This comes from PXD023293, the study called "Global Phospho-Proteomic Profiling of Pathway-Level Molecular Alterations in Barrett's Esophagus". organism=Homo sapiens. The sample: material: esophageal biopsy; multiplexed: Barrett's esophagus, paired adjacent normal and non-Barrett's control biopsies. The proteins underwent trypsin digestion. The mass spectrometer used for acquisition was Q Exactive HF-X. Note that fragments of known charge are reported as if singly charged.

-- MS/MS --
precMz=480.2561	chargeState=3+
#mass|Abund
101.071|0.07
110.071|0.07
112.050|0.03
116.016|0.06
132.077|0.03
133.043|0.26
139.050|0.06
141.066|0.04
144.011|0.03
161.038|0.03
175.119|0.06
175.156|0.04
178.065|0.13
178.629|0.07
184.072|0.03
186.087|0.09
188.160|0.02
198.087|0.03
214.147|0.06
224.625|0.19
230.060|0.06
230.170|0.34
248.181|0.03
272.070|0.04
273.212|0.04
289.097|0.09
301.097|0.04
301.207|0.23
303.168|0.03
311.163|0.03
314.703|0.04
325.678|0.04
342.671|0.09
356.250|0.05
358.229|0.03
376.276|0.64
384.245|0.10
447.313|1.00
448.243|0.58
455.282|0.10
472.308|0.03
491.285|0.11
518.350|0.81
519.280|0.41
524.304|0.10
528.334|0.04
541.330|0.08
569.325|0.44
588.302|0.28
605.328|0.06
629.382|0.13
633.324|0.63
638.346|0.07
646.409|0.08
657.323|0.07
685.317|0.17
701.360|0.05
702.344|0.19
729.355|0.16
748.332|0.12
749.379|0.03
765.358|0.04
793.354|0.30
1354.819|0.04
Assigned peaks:
immonium Q 101.071
immonium C(cam) 133.043
int. AN 186.087
intact tag 230.170
a1+ 273.212
int. C(+57.02)Q 289.097
b1+ 301.207
y1+ 376.276
b2-CH4SO+ 384.245
y2+ 447.313
b2+ 448.243
b3-CH4SO+ 455.282
a3+ 491.285
y3+ 518.350
b3+ 519.280
b4-CH4SO+ 569.325
a4+ 605.328
y4-NH3+ 629.382
b4+ 633.324
y4+ 646.409
b5-CH4SO+ 729.355
a5+ 765.358
b5+ 793.354
Suggested sequence: (+229.16)-AM(+15.99)ANC(+57.02)QAAK(+229.16) (99%)
Elemental formula: C53[13C]8H105N15[15N]2O18S2
Mass error: -0.6 ppm
Share of listed intensity explained: 72%
Backbone bonds with an ion: 8 of 8
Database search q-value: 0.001
Protein: Fructose-bisphosphate aldolase B (ALDOB, P05062)
Location: 332-340
Taxon: Homo sapiens
Precursor neutral mass: 1437.746 Da
Residues whose order the peaks leave open: none